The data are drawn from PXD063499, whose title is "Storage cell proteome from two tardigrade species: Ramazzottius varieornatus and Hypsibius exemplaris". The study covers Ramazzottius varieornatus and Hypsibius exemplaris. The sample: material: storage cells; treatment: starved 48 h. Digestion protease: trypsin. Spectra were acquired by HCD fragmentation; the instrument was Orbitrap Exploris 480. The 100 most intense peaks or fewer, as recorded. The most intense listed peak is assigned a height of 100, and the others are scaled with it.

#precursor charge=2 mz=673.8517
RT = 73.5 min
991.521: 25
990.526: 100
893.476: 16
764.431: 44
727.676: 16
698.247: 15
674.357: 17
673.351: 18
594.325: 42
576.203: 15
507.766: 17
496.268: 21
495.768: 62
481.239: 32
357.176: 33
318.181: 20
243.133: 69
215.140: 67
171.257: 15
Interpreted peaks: 318.18 y3, 481.24 y4, 594.33 y5, 764.43 y7, 893.48 y8, 990.53 y9, 495.77 y9^2, 243.13 b2, 357.18 b3, 215.14 a2, 496.27 y9^2 M+1, 991.52 y9 M+1
Proposed sequence: LENPEGILYNGK - almost certain
Error: +0.8 ppm | Matched intensity: 83% | Bond coverage: 7 of 11 | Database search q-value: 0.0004 | From protein: Secreted protein (BV898_09025, A0A1W0WP03) | Protein positions: 30-41 | Order taken from the database: L1-E2, G6-I7, N10-K12